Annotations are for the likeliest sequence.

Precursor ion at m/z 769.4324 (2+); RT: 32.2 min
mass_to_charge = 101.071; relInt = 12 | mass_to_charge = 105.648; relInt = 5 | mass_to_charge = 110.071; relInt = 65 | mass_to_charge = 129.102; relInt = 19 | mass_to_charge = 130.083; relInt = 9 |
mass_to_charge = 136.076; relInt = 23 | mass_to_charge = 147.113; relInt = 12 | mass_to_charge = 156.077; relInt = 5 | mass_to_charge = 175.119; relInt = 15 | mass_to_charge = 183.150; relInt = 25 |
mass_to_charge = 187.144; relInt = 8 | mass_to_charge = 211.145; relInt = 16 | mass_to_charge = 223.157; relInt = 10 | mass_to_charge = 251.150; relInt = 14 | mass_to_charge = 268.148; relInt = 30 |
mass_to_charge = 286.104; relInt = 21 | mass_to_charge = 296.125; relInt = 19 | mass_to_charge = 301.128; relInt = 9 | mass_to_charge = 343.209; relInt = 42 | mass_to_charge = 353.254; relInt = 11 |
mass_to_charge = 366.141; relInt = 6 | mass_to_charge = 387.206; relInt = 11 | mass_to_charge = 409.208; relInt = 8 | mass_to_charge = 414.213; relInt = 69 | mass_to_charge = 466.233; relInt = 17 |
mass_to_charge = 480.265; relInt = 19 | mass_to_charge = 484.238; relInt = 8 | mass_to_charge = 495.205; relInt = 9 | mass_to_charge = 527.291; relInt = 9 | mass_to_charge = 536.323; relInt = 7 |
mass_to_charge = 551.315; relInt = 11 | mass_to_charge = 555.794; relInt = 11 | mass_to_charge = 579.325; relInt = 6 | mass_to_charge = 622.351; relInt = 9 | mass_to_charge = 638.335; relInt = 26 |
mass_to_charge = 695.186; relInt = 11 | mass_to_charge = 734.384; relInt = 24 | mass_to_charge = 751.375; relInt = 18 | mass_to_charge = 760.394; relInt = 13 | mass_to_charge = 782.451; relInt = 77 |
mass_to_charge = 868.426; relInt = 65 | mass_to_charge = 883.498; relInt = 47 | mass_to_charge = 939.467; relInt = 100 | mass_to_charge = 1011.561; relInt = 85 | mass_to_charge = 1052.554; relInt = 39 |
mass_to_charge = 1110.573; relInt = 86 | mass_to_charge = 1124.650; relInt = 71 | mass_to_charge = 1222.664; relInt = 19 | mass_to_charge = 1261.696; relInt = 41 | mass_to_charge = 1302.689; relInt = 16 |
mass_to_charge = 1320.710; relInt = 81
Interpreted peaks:
  175.119 y1 +R
  343.209 y6^2
  782.451 y7 +P
  883.498 y8 +T
  1011.561 y9 +Q
  1124.650 y10 +L
  1261.696 y11 +H
  414.213 b3 +IYH
  527.291 b4 +L
  622.351 y11-H2O^2
  638.335 b5-NH3
  223.157 int HL-CO
  251.150 int HL
  301.128 int YH
  101.071 immonium Q
  110.071 immonium H
  136.076 immonium Y
Putative peptide: IYHLQTPQSPVVR
Chance of being right: 0.90
Molecular formula: C70H112N20O19; Theoretical neutral mass: 1536.8413 Da; Intensity explained: 45%; Measured neutral mass: 1536.850 Da; Order not fixed by the main ion series: I1-Y2, Q8-V12

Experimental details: This sample is of Arabidopsis thaliana origin. Sample conditions: extract: anti-GFP immunoprecipitation. Enzymatic digestion was performed using trypsin. Run on Orbitrap Exploris 480.